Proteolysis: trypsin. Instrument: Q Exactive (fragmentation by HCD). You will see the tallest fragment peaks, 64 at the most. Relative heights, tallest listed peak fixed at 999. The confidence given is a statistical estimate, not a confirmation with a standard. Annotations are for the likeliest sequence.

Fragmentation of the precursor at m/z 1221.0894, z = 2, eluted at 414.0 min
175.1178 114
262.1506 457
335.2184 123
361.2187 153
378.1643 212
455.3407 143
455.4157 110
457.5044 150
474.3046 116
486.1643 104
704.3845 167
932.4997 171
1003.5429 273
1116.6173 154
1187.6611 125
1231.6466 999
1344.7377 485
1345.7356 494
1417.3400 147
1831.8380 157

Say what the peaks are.
y(1) +R 175.1178, y(2) +S 262.1506, y(3) +V 361.2187, y(4) +L 474.3046, y(6) +TE 704.3845, y(8) +DL 932.4997, y(9) +A 1003.5429, y(10) +I 1116.6173, y(11) +D 1231.6466, y(12) +I 1344.7377, b(3) +VYD 378.1643, y(12) isotope 1345.7356

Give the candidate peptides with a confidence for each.
VYDFNDDDLIDIADLTELVSR - confident

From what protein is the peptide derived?
EF-hand domain-containing protein (TRIADDRAFT_58279, B3S1G2, Trichoplax adhaerens), residues 159 to 179.